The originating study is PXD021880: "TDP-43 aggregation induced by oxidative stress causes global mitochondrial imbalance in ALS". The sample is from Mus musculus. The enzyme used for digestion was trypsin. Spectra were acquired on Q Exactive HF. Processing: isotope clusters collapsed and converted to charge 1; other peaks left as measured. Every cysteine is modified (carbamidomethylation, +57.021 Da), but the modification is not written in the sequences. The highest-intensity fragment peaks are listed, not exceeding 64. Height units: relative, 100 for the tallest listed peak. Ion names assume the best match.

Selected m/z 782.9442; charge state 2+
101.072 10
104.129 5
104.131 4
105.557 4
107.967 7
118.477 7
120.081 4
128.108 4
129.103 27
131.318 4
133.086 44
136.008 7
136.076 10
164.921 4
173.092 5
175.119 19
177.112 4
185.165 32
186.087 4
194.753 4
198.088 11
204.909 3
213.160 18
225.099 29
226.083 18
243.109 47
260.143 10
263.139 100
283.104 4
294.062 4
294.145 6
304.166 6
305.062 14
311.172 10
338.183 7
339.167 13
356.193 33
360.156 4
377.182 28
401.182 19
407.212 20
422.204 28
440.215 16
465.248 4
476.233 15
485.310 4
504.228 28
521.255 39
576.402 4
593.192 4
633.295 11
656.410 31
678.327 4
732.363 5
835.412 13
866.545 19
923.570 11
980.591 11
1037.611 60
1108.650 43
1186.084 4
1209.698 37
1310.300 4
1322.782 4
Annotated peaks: [(101.072, "a1"), (173.092, "int TA"), (175.119, "y1"), (185.165, "int LV-CO"), (186.087, "int AGG"), (213.160, "int LV"), (225.099, "b2-H2O"), (226.083, "b2-NH3"), (243.109, "b2"), (338.183, "b3-H2O"), (339.167, "b3-NH3"), (356.193, "b3"), (440.215, "b4-NH3"), (656.410, "y6"), (866.545, "y8"), (923.570, "y9"), (980.591, "y10"), (1037.611, "y11"), (1108.650, "y12"), (1209.698, "y13"), (1322.782, "y14")]
Likeliest peptide: QNLTAGGGPIPTLVAR
Match confidence: firm
Molecular formula: C68H117N21O21; Calculated monoisotopic mass: 1563.8733 Da; Bond coverage: 9 of 15; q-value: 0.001; Protein match: Plakophilin-2 (Pkp2, Q9CQ73); Organism: Mus musculus; Precursor neutral mass: 1563.874 Da; Order not fixed by the main ion series: Q1-N2, P9-I10, P11-A15